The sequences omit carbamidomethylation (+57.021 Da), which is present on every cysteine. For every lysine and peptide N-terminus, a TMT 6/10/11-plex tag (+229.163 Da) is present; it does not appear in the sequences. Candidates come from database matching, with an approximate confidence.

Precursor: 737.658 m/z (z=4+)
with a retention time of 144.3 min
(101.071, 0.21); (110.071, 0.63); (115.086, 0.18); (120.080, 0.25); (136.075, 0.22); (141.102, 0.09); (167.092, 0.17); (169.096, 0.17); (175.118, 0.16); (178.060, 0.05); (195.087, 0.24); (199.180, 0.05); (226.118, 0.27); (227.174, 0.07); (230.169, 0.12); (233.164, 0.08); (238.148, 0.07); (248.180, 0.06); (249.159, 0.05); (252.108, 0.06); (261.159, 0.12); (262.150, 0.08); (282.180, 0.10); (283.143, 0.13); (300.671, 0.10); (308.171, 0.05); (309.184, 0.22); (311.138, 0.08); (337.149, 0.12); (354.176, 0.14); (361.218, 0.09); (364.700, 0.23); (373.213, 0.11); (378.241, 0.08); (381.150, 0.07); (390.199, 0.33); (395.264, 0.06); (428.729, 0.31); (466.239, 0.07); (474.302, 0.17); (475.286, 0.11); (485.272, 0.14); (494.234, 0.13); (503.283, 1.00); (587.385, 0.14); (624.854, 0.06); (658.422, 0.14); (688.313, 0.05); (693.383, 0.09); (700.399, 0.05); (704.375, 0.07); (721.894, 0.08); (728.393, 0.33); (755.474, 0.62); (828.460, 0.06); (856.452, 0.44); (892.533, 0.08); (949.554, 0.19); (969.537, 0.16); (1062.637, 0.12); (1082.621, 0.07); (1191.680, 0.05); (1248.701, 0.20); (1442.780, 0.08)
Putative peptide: CLPQQIIFYIGHGELGHPAILVSR (99%)
Matched intensity: 81% | Bonds covered: 20 of 23 | Protein's organism: Mus musculus | Precursor neutral mass: 2946.603 Da | Residues the ladder does not order: P3-Q4, F8-I10
Fragment annotation: Q immonium at 101.071, H immonium at 110.071, F immonium at 120.080, Y immonium at 136.075, internal PA-CO at 141.102, internal GH-CO at 167.092, internal PA at 169.096, y1 at 175.118, internal GH at 195.087, internal II-CO at 199.180, internal PQ at 226.118, internal II at 227.174, tag ion at 230.169, internal IF-CO at 233.164, internal GHG at 252.108, internal IF at 261.159, y2 at 262.150, internal PAI at 282.180, internal FY-CO at 283.143, internal IGH at 308.171, internal FY at 311.138, internal PQQ at 354.176, y3 at 361.218, y7^2 at 378.241, internal GHGE at 381.150, b1 at 390.199, internal PAIL at 395.264, y4 at 474.302, b2-H2O at 485.272, b2 at 503.283, y5 at 587.385, y12^2 at 624.854, y6 at 658.422, y13^2 at 693.383, a4 at 700.399, y14^2 at 721.894, b4 at 728.393, y7 at 755.474, a5 at 828.460, b5 at 856.452, y8 at 892.533, y9 at 949.554, b6 at 969.537, y10 at 1062.637, b7 at 1082.621, y11 at 1191.680, y12 at 1248.701, y14 at 1442.780

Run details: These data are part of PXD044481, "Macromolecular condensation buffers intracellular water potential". Source organism: Mus musculus. Recorded for this sample: material: primary lung fibroblasts; tmt channels: control, hypoosmotic, hyperosmotic, low temperature, high temperature (duplicates) mixed in one run. Peptides were generated by digestion with trypsin. Instrument: Q Exactive; fragmentation: HCD.